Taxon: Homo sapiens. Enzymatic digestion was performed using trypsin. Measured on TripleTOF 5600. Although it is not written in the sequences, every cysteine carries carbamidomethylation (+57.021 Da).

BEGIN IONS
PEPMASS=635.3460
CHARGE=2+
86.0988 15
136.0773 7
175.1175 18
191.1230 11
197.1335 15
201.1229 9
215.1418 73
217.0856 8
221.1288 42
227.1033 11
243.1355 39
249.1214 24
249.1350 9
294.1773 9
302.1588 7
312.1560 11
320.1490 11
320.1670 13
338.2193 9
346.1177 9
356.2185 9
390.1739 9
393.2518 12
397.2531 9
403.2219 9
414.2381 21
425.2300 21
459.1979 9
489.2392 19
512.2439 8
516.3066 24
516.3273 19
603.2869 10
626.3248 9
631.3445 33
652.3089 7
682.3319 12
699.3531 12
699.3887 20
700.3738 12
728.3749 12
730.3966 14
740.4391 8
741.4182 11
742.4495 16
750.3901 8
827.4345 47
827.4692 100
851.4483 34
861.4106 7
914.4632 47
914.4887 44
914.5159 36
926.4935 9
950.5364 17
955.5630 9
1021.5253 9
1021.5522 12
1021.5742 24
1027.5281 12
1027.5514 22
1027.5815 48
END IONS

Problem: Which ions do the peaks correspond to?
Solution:
- 175.12: y1 +R
- 516.31: y4 +IID
- 631.34: y5 +D
- 730.40: y6 +V
- 827.47: y7 +P
- 414.24: y7 2+
- 914.49: y8 +S
- 1027.58: y9 +L
- 243.14: b2 +EI
- 356.22: b3 +L
- 215.14: a2
- 312.16: internal-PVD
- 86.10: imm(L/I)

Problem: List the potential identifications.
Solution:
1. EILSPVDIIDR: 0.99

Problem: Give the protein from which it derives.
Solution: Phospholipid phosphatase 3 (PLPP3, O14495), residues 294 to 304.

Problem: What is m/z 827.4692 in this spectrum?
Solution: The signal at m/z 827.4692 corresponds to y7, namely the last 7 residues (PVDIIDR), charge 1+.

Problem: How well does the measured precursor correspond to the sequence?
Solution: m/z calculated: 635.3561. Resulting error: -15.9 ppm.